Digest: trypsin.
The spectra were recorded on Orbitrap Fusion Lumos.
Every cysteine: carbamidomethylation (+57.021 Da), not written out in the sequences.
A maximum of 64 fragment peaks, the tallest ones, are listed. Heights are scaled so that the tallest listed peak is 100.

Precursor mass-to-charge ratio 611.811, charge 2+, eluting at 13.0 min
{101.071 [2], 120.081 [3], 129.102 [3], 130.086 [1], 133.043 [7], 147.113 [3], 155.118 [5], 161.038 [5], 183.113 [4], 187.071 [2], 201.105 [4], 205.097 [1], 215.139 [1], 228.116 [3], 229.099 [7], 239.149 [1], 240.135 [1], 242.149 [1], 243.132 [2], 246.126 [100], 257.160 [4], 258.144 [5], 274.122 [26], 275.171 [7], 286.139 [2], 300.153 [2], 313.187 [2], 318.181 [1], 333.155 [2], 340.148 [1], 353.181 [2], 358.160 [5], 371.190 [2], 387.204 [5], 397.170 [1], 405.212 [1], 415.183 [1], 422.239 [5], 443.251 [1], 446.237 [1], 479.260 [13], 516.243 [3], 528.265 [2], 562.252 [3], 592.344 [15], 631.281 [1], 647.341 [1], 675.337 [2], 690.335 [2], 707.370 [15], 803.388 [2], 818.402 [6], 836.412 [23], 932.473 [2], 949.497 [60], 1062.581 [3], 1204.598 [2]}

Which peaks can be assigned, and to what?
- y1 +K, 147.113
- y2 +Q, 275.171
- y3 +F, 422.239
- y4 +G, 479.260
- y5 +L, 592.344
- y6 +D, 707.370
- y7 +E, 836.412
- y8 +L, 949.497
- y9 +I, 1062.581
- b2 +CI, 274.122
- b3 +L, 387.204
- b4 +E, 516.243
- y1-H2O, 129.102
- y1-NH3, 130.086
- y2-H2O, 257.160
- y2-NH3, 258.144
- y3-NH3, 405.212
- y7-H2O, 818.402
- y8-NH3, 932.473
- a1, 133.043
- a2, 246.126
- internal GF, 205.097
- internal LE-CO, 215.139
- internal LE, 243.132
- internal DLG, 286.139
- internal LGF, 318.181
- internal GFQ, 333.155
- internal LED-H2O, 340.148
- internal LED, 358.160
- internal EDLG, 415.183
- internal LGFQ, 446.237
- Q immonium, 101.071
- F immonium, 120.081

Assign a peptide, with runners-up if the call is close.
CILEDLGFQK (99%)

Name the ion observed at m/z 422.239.
Identity of m/z 422.239: y3 - the last 3 residues (FQK), charge 1+.

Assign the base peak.
That peak, m/z 246.126, is a2: the first 2 residues (CI), charge 1+, minus CO.

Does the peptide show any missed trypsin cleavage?
No.